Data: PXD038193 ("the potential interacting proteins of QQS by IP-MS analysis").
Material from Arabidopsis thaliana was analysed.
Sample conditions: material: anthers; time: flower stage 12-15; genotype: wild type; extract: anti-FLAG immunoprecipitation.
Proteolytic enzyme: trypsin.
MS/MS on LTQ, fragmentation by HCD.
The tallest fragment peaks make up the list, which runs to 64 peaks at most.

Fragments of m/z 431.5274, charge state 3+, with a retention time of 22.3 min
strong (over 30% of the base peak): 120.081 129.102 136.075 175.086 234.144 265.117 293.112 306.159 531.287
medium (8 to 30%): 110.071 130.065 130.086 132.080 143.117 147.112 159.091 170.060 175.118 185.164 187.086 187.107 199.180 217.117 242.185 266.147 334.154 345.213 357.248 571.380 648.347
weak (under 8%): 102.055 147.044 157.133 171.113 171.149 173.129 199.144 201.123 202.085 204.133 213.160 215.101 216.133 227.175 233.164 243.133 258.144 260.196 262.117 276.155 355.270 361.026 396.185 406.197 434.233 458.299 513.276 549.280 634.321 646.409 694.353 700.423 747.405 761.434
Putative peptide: WWEHYDATGK
Assignment confidence: probable, 90%
Molecular formula: C61H77N15O17
Backbone bonds with an ion: 3 of 9
Neutral mass: 1291.560 Da
Annotated peaks:
imm(Y)	136.075
y1-H2O+	129.102
y1+	147.112
imm(W)	159.091
imm(H)	110.071
y1-NH3+	130.086
y2-NH3+	187.107
y2+	204.133
imm(E)	102.055
y7++	396.185